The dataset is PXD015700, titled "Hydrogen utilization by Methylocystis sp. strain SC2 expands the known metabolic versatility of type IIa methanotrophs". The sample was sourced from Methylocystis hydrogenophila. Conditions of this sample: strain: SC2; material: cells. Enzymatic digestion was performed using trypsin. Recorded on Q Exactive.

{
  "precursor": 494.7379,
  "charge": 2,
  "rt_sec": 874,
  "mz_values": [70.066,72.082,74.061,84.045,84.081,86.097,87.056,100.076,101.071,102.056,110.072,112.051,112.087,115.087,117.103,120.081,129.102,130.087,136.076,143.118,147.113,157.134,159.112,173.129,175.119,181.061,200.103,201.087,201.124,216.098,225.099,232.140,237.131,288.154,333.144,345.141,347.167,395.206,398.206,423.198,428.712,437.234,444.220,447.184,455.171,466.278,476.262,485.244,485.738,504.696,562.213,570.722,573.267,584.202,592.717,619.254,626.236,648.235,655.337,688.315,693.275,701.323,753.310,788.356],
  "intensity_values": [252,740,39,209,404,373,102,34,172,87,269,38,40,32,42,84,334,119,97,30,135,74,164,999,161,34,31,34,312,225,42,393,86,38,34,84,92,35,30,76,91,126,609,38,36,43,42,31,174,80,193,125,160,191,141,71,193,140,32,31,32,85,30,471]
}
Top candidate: SLSQEPDGR
Assignment confidence: confident
Formula: C39H65N13O17
Theoretical neutral mass: 987.4621 Da
Precursor error: -0.9 ppm
Share of listed intensity explained: 51%
Cleavages seen: 7 of 8
Residues whose order the peaks leave open: S1-L2
Peak assignments: 70.066 = imm. P, 84.045 = imm. E-H2O, 86.097 = imm. L/I, 101.071 = imm. Q, 102.056 = imm. E, 112.087 = imm. R-NH3, 173.129 = a2, 175.119 = y1, 201.124 = b2, 216.098 = int(SQ), 232.140 = y2, 288.154 = b3, 345.141 = int(SQE), 347.167 = y3, 398.206 = b4-H2O, 444.220 = y4, 485.738 = precursor-H2O^2, 573.267 = y5, 701.323 = y6, 788.356 = y7